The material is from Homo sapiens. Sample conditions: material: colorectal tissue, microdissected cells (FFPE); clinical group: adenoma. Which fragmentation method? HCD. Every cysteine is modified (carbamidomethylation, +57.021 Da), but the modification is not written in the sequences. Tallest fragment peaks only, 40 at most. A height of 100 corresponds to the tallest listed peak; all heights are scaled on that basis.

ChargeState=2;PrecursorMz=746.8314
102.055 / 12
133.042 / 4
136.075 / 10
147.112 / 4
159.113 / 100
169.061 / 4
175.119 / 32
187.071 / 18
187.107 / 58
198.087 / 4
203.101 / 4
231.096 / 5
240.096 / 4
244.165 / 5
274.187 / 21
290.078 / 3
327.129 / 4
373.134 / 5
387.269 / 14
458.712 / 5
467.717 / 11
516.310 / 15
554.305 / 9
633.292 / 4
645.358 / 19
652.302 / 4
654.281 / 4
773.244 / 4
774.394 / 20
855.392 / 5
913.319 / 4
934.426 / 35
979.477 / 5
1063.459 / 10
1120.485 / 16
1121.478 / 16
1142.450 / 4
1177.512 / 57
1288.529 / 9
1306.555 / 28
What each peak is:
102.055: immonium E
133.042: immonium C(cam)
159.113: a2
169.061: int EG-H2O
175.119: y1
187.071: int EG
187.107: b2
274.187: y2
290.078: int EC
373.134: int EGGE
387.269: y3
458.712: y7-H2O(2+)
467.717: y7(2+)
516.310: y4
645.358: y5
774.394: y6
934.426: y7
1063.459: y8
1120.485: y9
1177.512: y10
1288.529: y11-H2O
1306.555: y11
Sequence: SVEGGECEEEIVR (confidence 0.99)
Modified residues: only the fixed ones | Elemental formula: C59H97N17O26S | Bonds covered: 11 of 12